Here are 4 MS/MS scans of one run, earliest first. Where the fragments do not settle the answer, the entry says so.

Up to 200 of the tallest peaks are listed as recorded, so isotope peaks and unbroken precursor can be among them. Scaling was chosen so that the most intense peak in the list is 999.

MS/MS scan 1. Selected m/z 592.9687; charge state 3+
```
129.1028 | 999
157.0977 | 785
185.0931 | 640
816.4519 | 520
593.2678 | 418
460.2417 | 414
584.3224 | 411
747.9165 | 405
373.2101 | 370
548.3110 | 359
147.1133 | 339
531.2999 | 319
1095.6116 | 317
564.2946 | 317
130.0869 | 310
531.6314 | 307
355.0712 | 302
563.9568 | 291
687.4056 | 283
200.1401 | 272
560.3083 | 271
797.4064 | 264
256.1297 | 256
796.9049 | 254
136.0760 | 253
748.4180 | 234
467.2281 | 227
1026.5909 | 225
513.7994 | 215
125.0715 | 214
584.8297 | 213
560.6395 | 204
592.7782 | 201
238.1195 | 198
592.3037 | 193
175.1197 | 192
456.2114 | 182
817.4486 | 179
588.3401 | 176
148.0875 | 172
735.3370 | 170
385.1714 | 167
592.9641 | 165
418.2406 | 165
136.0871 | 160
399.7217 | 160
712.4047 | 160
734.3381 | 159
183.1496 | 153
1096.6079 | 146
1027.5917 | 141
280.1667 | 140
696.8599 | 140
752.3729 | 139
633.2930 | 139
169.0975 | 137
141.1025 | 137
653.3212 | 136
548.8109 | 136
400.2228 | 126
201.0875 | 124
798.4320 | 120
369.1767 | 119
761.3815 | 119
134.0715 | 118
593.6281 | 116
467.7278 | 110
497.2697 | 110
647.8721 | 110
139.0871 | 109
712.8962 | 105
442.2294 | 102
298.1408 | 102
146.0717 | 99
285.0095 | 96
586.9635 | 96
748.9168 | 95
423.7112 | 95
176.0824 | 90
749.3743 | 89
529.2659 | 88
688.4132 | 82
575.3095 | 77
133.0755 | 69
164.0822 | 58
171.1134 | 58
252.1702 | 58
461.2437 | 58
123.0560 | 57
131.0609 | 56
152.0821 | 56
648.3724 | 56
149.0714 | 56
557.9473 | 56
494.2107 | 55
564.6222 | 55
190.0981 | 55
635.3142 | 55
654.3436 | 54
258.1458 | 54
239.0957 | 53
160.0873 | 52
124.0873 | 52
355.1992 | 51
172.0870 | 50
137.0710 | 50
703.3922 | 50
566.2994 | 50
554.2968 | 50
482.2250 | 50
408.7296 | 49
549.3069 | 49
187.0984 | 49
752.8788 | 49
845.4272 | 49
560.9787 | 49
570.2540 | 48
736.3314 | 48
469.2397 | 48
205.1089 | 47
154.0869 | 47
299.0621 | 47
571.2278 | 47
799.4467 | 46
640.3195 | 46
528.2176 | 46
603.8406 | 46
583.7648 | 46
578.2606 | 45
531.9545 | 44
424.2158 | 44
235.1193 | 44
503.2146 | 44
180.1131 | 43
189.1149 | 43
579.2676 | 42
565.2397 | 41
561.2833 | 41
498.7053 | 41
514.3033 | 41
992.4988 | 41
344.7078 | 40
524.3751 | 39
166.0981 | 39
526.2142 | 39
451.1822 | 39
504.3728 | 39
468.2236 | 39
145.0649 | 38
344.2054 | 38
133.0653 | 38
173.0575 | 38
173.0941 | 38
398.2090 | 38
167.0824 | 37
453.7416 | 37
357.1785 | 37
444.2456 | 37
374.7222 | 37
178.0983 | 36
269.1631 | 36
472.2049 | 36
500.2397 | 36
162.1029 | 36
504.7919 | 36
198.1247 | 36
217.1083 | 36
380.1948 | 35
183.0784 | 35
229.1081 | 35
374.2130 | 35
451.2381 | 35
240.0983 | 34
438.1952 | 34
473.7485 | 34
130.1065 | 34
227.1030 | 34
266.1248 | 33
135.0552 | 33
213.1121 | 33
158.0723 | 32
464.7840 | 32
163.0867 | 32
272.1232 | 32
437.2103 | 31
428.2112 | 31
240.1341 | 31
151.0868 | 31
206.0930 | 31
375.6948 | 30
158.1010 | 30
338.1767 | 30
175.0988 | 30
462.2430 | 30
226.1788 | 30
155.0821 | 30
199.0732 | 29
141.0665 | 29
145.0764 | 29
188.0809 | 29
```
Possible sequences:
  SPAEAKS(+79.97)PIEVKSPEK, 99%
Molecular formula: C74H126N19O29P | Monoisotopic mass: 1775.8706 Da | Intensity explained: 58% | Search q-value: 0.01 | Precursor neutral mass: 1775.884 Da
Ions assigned: 147.1133 [y1], 373.2101 [y3], 460.2417 [y4], 588.3401 [y5], 687.4056 [y6], 344.2054 [y6^2], 816.4519 [y7], 408.7296 [y7^2], 1026.5909 [y9], 513.7994 [y9^2], 696.8599 [y12^2], 761.3815 [y13^2], 796.9049 [y14^2], 845.4272 [y15^2], 563.9568 [y15^3], 185.0931 [b2], 256.1297 [b3], 385.1714 [b4], 456.2114 [b5], 129.1028 [y1-H2O], 130.0869 [y1-NH3], 258.1458 [y2-H2O], 355.1992 [y3-H2O], 442.2294 [y4-H2O], 798.4320 [y7-H2O], 399.7217 [y7-H2O^2], 504.7919 [y9-H2O^2], 1095.6116 [y10-H3PO4], 548.3110 [y10-H3PO4^2], 647.8721 [y12-H3PO4^2], 712.4047 [y13-H3PO4^2], 752.3729 [y13-H2O^2], 747.9165 [y14-H3PO4^2], 167.0824 [b2-H2O], 238.1195 [b3-H2O], 438.1952 [b5-H2O], 566.2994 [b6-H2O], 653.3212 [b7-H3PO4], 375.6948 [b8-H3PO4^2], 992.4988 [b10-H3PO4], 157.0977 [a2], 357.1785 [a4], 560.3083 [precursor-H3PO4^3], 586.9635 [precursor-H2O^3], 592.9641 [precursor^3], 141.1025 [PA-CO internal], 169.0975 [PA internal], 173.0941 [AE-CO internal], 183.0784 [AE-H2O internal], 200.1401 [AK internal], 201.0875 [AE internal], 227.1030 [PE internal], 272.1232 [AEA internal], 298.1408 [PAE internal], 369.1767 [PAEA internal], 400.2228 [AEAK internal], 444.2456 [EVKS internal], 130.1065 [y1-H2O 13C], 158.1010 [a2 13C], 374.2130 [y3 13C], 461.2437 [y4 13C], 462.2430 [y4 13C2], 514.3033 [y9^2 13C], 548.8109 [y10-H3PO4^2 13C], 560.6395 [precursor-H3PO4^3 13C], 560.9787 [precursor-H3PO4^3 13C2], 564.2946 [y15^3 13C], 648.3724 [y12-H3PO4^2 13C], 688.4132 [y6 13C], 748.4180 [y14-H3PO4^2 13C], 748.9168 [y14-H3PO4^2 13C2], 752.8788 [y13-H2O^2 13C], 797.4064 [y14^2 13C], 817.4486 [y7 13C], 1027.5917 [y9 13C], 1096.6079 [y10-H3PO4 13C]

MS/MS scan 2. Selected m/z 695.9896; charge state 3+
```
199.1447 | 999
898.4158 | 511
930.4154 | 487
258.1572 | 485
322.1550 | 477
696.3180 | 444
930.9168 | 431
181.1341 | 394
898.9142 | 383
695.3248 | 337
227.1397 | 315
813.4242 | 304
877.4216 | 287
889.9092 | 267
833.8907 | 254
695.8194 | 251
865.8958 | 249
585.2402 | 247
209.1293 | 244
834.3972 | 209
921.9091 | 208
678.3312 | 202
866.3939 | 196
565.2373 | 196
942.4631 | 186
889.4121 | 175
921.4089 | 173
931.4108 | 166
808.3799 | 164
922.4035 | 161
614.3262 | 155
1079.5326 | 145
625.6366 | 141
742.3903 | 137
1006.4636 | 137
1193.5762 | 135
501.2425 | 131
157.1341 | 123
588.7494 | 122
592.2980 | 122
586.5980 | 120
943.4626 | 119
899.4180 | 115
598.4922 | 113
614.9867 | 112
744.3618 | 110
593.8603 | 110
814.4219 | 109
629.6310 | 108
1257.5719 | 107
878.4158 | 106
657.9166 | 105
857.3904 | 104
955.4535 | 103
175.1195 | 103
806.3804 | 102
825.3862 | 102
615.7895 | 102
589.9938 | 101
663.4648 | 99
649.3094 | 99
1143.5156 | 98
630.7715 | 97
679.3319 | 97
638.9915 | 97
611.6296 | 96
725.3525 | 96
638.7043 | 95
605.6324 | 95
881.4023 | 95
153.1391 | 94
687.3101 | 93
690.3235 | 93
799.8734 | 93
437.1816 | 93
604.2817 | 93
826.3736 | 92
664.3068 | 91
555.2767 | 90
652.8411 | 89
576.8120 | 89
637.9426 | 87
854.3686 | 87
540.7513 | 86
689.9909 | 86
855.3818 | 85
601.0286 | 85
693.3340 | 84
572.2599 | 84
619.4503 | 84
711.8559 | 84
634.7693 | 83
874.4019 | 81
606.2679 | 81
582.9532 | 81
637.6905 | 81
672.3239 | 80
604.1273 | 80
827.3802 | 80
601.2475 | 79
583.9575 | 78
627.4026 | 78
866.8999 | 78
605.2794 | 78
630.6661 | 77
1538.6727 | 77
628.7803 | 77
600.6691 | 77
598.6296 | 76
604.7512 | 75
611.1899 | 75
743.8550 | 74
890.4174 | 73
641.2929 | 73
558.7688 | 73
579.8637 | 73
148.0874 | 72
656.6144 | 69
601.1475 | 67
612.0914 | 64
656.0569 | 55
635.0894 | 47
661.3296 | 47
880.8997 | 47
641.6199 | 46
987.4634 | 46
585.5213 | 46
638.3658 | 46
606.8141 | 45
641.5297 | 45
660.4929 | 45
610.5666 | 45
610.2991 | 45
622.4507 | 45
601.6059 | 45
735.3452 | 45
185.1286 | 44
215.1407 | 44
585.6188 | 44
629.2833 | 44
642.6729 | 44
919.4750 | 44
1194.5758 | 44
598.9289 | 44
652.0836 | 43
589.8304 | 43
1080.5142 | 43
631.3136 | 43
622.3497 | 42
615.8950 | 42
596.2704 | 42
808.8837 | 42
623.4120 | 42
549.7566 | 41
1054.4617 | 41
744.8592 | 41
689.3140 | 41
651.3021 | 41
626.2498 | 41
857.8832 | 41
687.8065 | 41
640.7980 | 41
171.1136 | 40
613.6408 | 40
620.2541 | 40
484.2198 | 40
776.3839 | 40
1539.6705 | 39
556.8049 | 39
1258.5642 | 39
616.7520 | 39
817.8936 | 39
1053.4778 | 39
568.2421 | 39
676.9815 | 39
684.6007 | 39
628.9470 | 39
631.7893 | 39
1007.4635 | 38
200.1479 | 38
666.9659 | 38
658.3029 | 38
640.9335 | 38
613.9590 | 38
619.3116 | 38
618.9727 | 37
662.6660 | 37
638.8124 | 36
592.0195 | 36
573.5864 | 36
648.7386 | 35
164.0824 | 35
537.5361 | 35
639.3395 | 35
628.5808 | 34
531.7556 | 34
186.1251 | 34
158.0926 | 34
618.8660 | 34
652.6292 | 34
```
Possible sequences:
  (+42.01)-ALEDETKNHEAQIQDM(+15.99)R, 70%
  other, 30%
Precursor neutral mass: 2084.947 Da
Ions assigned: 175.1195 [y1], 322.1550 [y2], 437.1816 [y3], 565.2373 [y4], 678.3312 [y5], 806.3804 [y6], 877.4216 [y7], 1006.4636 [y8], 1143.5156 [y9], 572.2599 [y9^2], 1257.5719 [y10], 693.3340 [y11^2], 743.8550 [y12^2], 808.3799 [y13^2], 865.8958 [y14^2], 930.4154 [y15^2], 658.3029 [y16^3], 227.1397 [b2], 540.7513 [b9^2], 640.7980 [b11^2], 825.3862 [b14^2], 158.0926 [y1-NH3], 258.1572 [y2-CH4SO], 501.2425 [y4-CH4SO], 614.3262 [y5-CH4SO], 742.3903 [y6-CH4SO], 813.4242 [y7-CH4SO], 942.4631 [y8-CH4SO], 711.8559 [y12-CH4SO^2], 735.3452 [y12-NH3^2], 776.3839 [y13-CH4SO^2], 799.8734 [y13-NH3^2], 833.8907 [y14-CH4SO^2], 857.3904 [y14-NH3^2], 898.4158 [y15-CH4SO^2], 921.4089 [y15-H2O^2], 209.1293 [b2-H2O], 596.2704 [b10-H2O^2], 631.7893 [b11-H2O^2], 874.4019 [b15-NH3^2], 199.1447 [a2], 689.9909 [precursor-H2O^3], 200.1479 [a2 13C], 679.3319 [y5 13C], 690.3235 [precursor-H2O^3 13C], 744.3618 [y12^2 13C], 744.8592 [y12^2 13C2], 808.8837 [y13^2 13C], 814.4219 [y7-CH4SO 13C], 834.3972 [y14-CH4SO^2 13C], 866.3939 [y14^2 13C], 866.8999 [y14^2 13C2], 898.9142 [y15-CH4SO^2 13C], 899.4180 [y15-CH4SO^2 13C2], 921.9091 [y15-H2O^2 13C], 922.4035 [y15-H2O^2 13C2], 930.9168 [y15^2 13C], 931.4108 [y15^2 13C2], 943.4626 [y8-CH4SO 13C], 1007.4635 [y8 13C], 1258.5642 [y10 13C]

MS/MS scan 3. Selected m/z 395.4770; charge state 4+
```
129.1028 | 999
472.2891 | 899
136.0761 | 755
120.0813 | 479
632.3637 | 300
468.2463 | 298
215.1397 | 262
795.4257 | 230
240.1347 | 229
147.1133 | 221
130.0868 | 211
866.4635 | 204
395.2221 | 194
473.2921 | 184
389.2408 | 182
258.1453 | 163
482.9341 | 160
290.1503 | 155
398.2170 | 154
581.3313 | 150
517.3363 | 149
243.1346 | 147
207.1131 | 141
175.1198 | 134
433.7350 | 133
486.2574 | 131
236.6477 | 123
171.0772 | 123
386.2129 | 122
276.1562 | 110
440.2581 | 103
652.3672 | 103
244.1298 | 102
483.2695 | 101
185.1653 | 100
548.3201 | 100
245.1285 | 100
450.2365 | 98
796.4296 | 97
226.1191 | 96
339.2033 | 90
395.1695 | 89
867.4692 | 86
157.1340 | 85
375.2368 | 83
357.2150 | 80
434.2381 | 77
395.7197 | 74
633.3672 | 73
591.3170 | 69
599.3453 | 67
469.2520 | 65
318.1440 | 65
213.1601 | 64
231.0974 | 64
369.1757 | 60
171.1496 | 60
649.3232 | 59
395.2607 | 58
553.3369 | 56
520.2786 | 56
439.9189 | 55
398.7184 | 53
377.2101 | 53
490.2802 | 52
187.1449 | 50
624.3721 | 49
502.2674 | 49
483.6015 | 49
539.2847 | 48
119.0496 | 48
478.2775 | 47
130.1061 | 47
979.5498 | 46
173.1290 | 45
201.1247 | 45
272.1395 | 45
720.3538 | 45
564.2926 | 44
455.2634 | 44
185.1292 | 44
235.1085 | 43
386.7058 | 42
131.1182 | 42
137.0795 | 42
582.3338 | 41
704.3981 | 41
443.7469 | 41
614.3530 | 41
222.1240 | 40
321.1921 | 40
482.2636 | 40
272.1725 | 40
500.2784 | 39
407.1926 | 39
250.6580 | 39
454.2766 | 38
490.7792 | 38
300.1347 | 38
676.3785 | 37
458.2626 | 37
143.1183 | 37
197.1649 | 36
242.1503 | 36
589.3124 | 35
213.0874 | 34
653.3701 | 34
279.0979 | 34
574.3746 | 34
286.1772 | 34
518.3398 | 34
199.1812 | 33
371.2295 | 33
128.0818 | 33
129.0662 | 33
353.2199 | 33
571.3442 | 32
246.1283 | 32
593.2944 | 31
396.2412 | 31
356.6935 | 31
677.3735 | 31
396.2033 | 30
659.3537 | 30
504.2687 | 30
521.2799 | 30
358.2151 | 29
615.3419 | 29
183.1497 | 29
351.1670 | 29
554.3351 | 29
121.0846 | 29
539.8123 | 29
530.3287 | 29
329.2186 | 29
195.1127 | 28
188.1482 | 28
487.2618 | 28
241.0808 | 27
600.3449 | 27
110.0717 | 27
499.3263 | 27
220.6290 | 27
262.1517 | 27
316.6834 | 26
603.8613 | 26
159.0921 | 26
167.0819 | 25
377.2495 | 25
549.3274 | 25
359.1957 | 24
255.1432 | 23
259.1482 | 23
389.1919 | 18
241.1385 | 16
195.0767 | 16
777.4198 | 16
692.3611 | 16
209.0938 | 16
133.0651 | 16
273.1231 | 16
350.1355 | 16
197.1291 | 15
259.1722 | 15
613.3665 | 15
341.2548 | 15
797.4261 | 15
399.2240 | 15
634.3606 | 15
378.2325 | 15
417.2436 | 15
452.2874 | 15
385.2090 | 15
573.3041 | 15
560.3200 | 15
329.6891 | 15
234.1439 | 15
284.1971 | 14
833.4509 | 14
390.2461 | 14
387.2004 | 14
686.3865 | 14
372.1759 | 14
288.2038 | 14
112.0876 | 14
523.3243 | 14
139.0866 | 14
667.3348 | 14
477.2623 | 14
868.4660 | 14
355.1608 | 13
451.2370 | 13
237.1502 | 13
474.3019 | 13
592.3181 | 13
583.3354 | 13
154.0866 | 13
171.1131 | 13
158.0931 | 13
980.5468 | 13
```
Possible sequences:
  LEEKVLAYDKLEK picked at isotope +1, 99%
Molecular formula: C72H120N16O23 | Monoisotopic mass: 1576.8712 Da | Intensity explained: 44% | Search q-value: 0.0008 | Precursor neutral mass: 1577.879 Da (M+1 peak)
Ions assigned: 147.1133 [y1], 276.1562 [y2], 389.2408 [y3], 517.3363 [y4], 259.1722 [y4^2], 632.3637 [y5], 316.6834 [y5^2], 795.4257 [y6], 398.2170 [y6^2], 866.4635 [y7], 433.7350 [y7^2], 979.5498 [y8], 490.2802 [y8^2], 539.8123 [y9^2], 603.8613 [y10^2], 243.1346 [b2], 372.1759 [b3], 500.2784 [b4], 599.3453 [b5], 129.1028 [y1-H2O], 130.0868 [y1-NH3], 258.1453 [y2-H2O], 371.2295 [y3-H2O], 499.3263 [y4-H2O], 250.6580 [y4-NH3^2], 614.3530 [y5-H2O], 615.3419 [y5-NH3], 777.4198 [y6-H2O], 482.2636 [b4-H2O], 581.3313 [b5-H2O], 215.1397 [a2], 571.3442 [a5], 284.1971 [VLA internal], 339.2033 [EKV-H2O internal], 341.2548 [KVL internal], 350.1355 [AYD internal], 357.2150 [EKV internal], 407.1926 [YDK internal], 486.2574 [EEKV internal], 520.2786 [YDKL internal], 136.0761 [imm Y], 130.1061 [y1-H2O 13C], 137.0795 [imm Y 13C], 259.1482 [y2-H2O 13C], 358.2151 [EKV internal 13C], 390.2461 [y3 13C], 398.7184 [y6^2 13C], 399.2240 [y6^2 13C2], 434.2381 [y7^2 13C], 487.2618 [EEKV internal 13C], 490.7792 [y8^2 13C], 518.3398 [y4 13C], 521.2799 [YDKL internal 13C], 582.3338 [b5-H2O 13C], 583.3354 [b5-H2O 13C2], 600.3449 [b5 13C], 633.3672 [y5 13C], 796.4296 [y6 13C], 797.4261 [y6 13C2], 867.4692 [y7 13C], 868.4660 [y7 13C2], 980.5468 [y8 13C]

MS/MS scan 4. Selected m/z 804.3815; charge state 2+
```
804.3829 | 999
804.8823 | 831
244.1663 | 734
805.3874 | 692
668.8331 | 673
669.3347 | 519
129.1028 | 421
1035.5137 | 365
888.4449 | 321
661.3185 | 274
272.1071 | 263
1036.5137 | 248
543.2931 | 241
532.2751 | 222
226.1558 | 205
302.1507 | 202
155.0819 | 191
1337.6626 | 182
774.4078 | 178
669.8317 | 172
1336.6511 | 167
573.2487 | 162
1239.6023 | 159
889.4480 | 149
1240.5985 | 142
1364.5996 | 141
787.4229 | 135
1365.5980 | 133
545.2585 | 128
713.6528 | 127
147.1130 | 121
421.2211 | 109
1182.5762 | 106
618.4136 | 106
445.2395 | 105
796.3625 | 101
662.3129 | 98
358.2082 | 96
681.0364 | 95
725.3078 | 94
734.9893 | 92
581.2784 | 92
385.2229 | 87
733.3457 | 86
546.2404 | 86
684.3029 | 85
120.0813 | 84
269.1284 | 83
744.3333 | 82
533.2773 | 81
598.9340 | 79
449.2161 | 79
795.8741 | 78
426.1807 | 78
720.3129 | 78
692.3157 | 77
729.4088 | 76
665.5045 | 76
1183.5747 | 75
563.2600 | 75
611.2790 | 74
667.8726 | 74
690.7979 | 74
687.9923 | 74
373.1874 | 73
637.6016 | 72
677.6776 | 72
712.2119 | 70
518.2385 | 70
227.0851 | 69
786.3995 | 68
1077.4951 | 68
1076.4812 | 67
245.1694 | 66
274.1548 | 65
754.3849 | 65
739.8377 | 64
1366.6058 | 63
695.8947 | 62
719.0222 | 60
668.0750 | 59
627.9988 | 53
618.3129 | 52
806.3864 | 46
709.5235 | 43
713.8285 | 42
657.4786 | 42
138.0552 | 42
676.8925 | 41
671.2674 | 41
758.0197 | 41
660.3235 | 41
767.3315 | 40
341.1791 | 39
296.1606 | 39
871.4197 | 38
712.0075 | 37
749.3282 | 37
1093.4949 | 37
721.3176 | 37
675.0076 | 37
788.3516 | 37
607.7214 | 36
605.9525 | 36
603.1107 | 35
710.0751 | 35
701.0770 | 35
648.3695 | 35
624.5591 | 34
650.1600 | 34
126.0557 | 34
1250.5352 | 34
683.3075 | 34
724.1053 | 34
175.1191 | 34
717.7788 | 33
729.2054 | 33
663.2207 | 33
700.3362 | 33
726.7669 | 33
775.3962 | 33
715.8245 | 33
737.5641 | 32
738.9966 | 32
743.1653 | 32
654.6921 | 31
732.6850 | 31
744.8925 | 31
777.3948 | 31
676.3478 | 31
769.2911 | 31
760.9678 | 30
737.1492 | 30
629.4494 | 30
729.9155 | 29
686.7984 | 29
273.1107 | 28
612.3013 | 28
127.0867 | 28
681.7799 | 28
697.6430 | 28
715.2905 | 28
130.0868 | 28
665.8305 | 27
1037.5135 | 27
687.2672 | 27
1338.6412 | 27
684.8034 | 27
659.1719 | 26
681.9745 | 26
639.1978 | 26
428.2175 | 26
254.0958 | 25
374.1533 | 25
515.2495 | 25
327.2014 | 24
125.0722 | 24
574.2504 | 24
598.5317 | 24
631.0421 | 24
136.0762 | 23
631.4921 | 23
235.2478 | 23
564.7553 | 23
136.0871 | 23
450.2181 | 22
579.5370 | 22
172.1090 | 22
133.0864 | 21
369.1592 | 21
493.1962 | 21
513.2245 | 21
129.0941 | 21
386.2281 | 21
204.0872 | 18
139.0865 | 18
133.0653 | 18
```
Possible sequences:
  C(+39.99)KPGFFNLESSNPK, 75%
  other, 25%
Precursor neutral mass: 1606.748 Da
Ions assigned: 147.1130 [y1], 244.1663 [y2], 358.2082 [y3], 445.2395 [y4], 532.2751 [y5], 661.3185 [y6], 774.4078 [y7], 888.4449 [y8], 1035.5137 [y9], 1182.5762 [y10], 1239.6023 [y11], 1336.6511 [y12], 668.8331 [y12^2], 272.1071 [b2], 369.1592 [b3], 426.1807 [b4], 573.2487 [b5], 720.3129 [b6], 1076.4812 [b9], 1250.5352 [b11], 1364.5996 [b12], 129.1028 [y1-H2O], 130.0868 [y1-NH3], 226.1558 [y2-H2O], 341.1791 [y3-NH3], 428.2175 [y4-NH3], 515.2495 [y5-NH3], 871.4197 [y8-NH3], 660.3235 [y12-NH3^2], 254.0958 [b2-H2O], 545.2585 [a5], 795.8741 [precursor-NH3^2], 804.3829 [precursor^2], 127.0867 [PG-CO internal], 155.0819 [PG internal], 302.1507 [PGF internal], 449.2161 [PGFF internal], 563.2600 [PGFFN internal], 676.3478 [PGFFNL internal], 120.0813 [imm F], 245.1694 [y2 13C], 273.1107 [b2 13C], 450.2181 [PGFF internal 13C], 533.2773 [y5 13C], 574.2504 [b5 13C], 669.3347 [y12^2 13C], 669.8317 [y12^2 13C2], 721.3176 [b6 13C], 804.8823 [precursor^2 13C], 805.3874 [precursor^2 13C2], 889.4480 [y8 13C], 1036.5137 [y9 13C], 1037.5135 [y9 13C2], 1183.5747 [y10 13C], 1240.5985 [y11 13C], 1337.6626 [y12 13C], 1365.5980 [b12 13C], 1366.6058 [b12 13C2]

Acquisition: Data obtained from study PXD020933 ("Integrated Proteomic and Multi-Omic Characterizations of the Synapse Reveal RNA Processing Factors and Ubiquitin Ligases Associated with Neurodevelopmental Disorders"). Species in the dataset: Homo sapiens and Mus musculus. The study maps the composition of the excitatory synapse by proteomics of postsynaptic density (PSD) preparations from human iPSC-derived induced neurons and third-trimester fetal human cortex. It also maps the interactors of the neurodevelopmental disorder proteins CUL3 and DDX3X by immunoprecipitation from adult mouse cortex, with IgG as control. Recorded for this sample: material: cortex; genotype: wild type; treatment: immunoprecipitation with anti-CUL3; time: adult; extract: immunoprecipitate. Cleavage enzyme: trypsin. Instrument = Q Exactive; fragmentation = HCD.